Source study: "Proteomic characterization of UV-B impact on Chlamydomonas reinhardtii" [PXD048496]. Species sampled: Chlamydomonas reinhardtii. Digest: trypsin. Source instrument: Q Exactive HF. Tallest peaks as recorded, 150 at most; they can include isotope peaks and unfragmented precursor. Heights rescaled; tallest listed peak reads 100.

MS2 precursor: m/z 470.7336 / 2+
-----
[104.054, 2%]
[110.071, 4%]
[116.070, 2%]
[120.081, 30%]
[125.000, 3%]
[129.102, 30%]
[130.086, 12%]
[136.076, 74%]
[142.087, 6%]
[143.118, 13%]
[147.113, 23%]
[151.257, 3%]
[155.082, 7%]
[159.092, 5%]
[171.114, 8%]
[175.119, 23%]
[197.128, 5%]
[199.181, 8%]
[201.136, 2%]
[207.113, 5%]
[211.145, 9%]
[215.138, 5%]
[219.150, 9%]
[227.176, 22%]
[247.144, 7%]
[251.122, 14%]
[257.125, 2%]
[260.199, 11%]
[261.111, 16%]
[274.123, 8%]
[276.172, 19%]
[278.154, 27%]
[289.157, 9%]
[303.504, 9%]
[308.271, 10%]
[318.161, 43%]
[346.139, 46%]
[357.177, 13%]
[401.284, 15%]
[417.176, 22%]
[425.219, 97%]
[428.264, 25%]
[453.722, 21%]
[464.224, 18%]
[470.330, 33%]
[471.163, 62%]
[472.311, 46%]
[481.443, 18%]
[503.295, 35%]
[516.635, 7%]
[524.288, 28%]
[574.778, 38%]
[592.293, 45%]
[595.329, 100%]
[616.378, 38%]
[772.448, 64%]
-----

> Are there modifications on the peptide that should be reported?
Yep: cyclisation to pyroglutamate on the N-terminus.

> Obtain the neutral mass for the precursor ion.
939.453 Da, which is the difference m/z − 1.00728 multiplied by 2.

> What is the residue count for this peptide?
8 residues in total.

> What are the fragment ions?
imm(M) = 104.054, imm(F) = 120.081, y1-H2O = 129.102, y1-NH3 = 130.086, imm(Y) = 136.076, int(AV-CO) = 143.118, y1 = 147.113, a2 = 155.082, int(AV) = 171.114, int(VF-CO) = 219.150, int(VF) = 247.144, y2 = 278.154, b3 = 346.139, b4 = 417.176, y3 = 425.219, y4 = 524.288, y5 = 595.329

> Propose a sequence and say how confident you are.
[Gln->pyro-Glu]-QAYAVFMK
Assignment confidence: confident, 99%

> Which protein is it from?
Large ribosomal subunit protein uL4 C-terminal domain-containing protein (CHLRE_09g397697v5, A8J0I0), residues 50 to 57.

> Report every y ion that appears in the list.
y1, y2, y3, y4 and y5.

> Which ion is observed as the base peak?
m/z 595.329 is assigned as y5, that is, the last 5 residues (AVFMK), charge 1+.